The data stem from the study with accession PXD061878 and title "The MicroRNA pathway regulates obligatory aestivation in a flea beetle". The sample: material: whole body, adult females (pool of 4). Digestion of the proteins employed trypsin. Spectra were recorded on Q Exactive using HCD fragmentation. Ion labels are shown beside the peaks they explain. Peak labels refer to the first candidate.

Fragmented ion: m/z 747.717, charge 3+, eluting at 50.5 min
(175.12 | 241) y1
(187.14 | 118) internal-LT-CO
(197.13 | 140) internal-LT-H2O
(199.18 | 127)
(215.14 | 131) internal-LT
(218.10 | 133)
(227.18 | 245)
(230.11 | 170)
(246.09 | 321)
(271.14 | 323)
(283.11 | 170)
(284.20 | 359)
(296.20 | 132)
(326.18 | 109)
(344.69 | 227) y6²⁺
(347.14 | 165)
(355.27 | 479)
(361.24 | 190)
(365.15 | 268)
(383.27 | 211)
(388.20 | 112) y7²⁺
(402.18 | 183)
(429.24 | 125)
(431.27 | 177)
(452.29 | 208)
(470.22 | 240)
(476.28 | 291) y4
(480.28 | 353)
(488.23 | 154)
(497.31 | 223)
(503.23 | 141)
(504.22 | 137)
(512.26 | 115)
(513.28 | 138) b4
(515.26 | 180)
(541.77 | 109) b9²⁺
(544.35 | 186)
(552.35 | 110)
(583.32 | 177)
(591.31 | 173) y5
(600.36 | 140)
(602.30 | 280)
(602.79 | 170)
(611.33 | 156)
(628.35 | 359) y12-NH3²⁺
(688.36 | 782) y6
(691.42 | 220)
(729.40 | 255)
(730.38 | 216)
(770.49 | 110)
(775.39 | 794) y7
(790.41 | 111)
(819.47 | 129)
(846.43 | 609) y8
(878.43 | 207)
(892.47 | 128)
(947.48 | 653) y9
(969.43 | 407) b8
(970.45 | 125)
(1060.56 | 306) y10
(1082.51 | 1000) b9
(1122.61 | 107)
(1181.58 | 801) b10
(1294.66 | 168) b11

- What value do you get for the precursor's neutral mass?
  2240.129 Da [(m/z − 1.00728) × 3].

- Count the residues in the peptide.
  20 residues long.

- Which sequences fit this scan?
  VIYHPDEDLVLTASPDSTIR, 99%